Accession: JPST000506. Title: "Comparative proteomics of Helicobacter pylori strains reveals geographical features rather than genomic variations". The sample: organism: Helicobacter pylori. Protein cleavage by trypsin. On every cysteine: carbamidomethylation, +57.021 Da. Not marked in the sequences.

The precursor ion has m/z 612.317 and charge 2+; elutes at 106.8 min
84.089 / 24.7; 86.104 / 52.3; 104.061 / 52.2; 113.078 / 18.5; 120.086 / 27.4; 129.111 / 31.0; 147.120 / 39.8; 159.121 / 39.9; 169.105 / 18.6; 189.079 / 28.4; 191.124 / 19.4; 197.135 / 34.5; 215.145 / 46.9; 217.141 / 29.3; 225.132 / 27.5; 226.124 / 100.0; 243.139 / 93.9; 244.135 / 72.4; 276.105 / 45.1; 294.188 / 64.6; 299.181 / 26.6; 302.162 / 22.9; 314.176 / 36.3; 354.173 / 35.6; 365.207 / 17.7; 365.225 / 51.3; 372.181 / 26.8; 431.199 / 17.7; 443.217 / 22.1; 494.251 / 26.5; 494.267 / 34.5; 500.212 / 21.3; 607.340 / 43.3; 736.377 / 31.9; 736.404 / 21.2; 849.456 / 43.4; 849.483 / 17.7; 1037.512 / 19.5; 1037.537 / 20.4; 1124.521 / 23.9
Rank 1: VSGMLEIEAFK (0.99)
Mods: none
Calculated monoisotopic mass: 1222.6268 Da
Explained intensity: 52%
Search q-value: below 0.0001
Observed mass: 1222.619 Da
Fragment ions:
147.120 → y_1
159.121 → a_2
169.105 → b_2-H2O
226.124 → b_3-H2O
244.135 → b_3
276.105 → SGM internal
294.188 → y_2
302.162 → GML internal
314.176 → IEA internal
354.173 → EIE-H2O internal
365.225 → y_3
372.181 → EIE internal
431.199 → GMLE internal
443.217 → EIEA internal
494.267 → y_4
607.340 → y_5
736.377 → y_6
849.483 → y_7
1037.537 → y_9